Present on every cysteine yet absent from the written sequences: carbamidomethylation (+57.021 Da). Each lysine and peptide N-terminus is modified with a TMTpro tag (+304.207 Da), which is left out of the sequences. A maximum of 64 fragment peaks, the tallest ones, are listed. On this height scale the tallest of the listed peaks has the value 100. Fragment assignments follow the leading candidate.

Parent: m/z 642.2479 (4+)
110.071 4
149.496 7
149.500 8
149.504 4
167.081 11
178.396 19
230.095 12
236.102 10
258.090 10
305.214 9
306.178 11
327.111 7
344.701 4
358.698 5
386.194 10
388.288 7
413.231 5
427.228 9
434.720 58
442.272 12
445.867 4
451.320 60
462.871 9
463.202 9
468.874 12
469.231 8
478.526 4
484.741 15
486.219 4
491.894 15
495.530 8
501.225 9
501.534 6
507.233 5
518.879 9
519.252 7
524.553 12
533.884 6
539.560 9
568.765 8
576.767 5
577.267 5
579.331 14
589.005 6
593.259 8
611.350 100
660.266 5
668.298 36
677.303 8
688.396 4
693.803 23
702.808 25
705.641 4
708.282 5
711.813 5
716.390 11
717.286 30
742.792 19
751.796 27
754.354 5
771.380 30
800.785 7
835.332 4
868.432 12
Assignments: y1 at 451.320; y2 at 611.350; y2(2+) at 306.178; y3 at 771.380; y3(2+) at 386.194; y4 at 868.432; y4(2+) at 434.720; b1 at 442.272; b2 at 579.331; b3 at 716.390; b3(2+) at 358.698; b4(2+) at 427.228; b5(2+) at 484.741; y3-NH3 at 754.354; y5-H3PO4(2+) at 469.231; b6-H3PO4(2+) at 519.252; b7-H3PO4(2+) at 576.767; b8-H3PO4(2+) at 660.266; b9-H3PO4(2+) at 717.286; b10-H3PO4(2+) at 800.785; a3 at 688.396; int(PC-CO) at 230.095; int(PC) at 258.090; Imm-H at 110.071; cleaved tag at 305.214; b7-H3PO4(2+) M+1 at 577.267
Top candidate: HHHHDS(+79.97)DS(+79.97)NS(+79.97)PCCK
Confidence: 99%
Also possible: -
Chemical formula: C82[13C]14H149N28[15N]4O40P3S2; Error: +0.4 ppm; Share of listed intensity explained: 55%; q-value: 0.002; Protein match: Multiple myeloma tumor-associated protein 2 (MMTAG2, Q9BU76); Location: 226-239

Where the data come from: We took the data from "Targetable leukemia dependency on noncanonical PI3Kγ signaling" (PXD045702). Organism of origin: Homo sapiens. The sample: extract: phosphopeptide enrichment (Fe-NTA). Proteins were subjected to digestion with trypsin. The instrument in this experiment was Orbitrap Fusion Lumos; ions were fragmented by HCD.